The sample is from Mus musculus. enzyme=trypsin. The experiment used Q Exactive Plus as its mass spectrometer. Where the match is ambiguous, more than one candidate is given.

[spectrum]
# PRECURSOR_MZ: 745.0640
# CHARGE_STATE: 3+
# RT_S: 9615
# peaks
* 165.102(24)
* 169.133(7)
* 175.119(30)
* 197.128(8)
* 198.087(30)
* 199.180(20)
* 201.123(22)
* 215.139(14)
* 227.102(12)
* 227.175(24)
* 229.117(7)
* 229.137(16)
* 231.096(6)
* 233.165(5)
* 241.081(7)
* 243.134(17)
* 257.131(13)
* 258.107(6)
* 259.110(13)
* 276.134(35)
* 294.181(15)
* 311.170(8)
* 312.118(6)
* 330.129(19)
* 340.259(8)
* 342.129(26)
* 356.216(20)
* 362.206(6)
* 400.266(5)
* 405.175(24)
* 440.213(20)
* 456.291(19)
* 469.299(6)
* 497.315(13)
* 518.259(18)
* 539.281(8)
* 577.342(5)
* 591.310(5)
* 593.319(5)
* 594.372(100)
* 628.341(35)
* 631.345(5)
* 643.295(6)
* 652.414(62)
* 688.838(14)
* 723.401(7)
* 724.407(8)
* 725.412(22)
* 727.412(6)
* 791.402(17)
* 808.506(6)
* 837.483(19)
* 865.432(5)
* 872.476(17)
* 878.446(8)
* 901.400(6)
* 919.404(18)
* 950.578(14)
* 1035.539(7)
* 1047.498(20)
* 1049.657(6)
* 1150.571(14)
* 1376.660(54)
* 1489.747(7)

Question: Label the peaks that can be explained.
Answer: y1 +R (175.119); y3 +PK (400.266); y4 +P (497.315); y5 +P (594.372); y6 +M (725.412); y7 +F (872.476); y8 +Y (1035.539); y9 +D (1150.571); y11 +PE (1376.660); y11++ (688.838); y12 +L (1489.747); b2 +FQ (276.134); b3 +E (405.175); b4 +L (518.259); b5 +L (631.345); y5-NH3 (577.342); b2-NH3 (259.110); internal-LLL (340.259); internal-PED (342.129); internal-ELL (356.216); internal-ELLL (469.299)

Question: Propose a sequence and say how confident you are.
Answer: FQELLLLPEDYFMPPPKR (0.99)